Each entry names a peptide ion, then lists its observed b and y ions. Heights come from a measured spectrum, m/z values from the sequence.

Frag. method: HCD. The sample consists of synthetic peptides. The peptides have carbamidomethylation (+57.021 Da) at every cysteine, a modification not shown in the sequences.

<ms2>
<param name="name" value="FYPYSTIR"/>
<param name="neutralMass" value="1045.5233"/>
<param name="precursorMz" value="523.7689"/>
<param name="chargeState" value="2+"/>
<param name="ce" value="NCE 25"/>
<mz>311.139 368.703 450.235 476.283 639.346 736.399</mz>
<height>120 999 40 90 80 849</height>
<label>"b2" "y6^2" "y7^2" "y4" "y5" "y6"</label>
</ms2>

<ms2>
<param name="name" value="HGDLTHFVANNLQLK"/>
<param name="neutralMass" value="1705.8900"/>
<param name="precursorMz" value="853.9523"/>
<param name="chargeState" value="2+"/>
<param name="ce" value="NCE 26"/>
<mz>147.113 195.088 260.197 310.115 388.255 423.199 501.340 524.246 603.786 615.382 660.328 661.305 699.399 724.357 729.425 756.912 780.900 785.423 800.462 808.374 899.531 907.442 978.479 1046.599 1092.522 1183.658 1206.565 1284.706 1319.649 1397.790 1447.708 1512.817</mz>
<height>151 174 372 325 197 360 105 279 279 81 488 302 81 999 116 197 430 441 430 279 383 395 151 407 139 418 139 221 209 116 151 70</height>
<label>"y1" "b2" "y2" "b3" "y3" "b4" "y4" "b5" "b11^2" "y5" "b12^2" "b6" "y12^2" "b13^2" "y6" "y13^2" "b14^2" "y14^2" "y7" "b7" "y8" "b8" "b9" "y9" "b10" "y10" "b11" "y11" "b12" "y12" "b13" "y13"</label>
</ms2>

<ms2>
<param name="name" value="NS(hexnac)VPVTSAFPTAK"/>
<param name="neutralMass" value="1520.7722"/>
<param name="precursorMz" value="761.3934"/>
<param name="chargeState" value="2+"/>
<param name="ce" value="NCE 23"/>
<mz>405.162 416.250 504.230 509.782 559.316 563.319 634.356 721.388 822.436 1018.557 1117.625</mz>
<height>30 60 60 270 70 30 20 30 60 999 50</height>
<label>"b2" "y4" "b3" "y10^2" "y11^2" "y5" "y6" "y7" "y8" "y10" "y11"</label>
</ms2>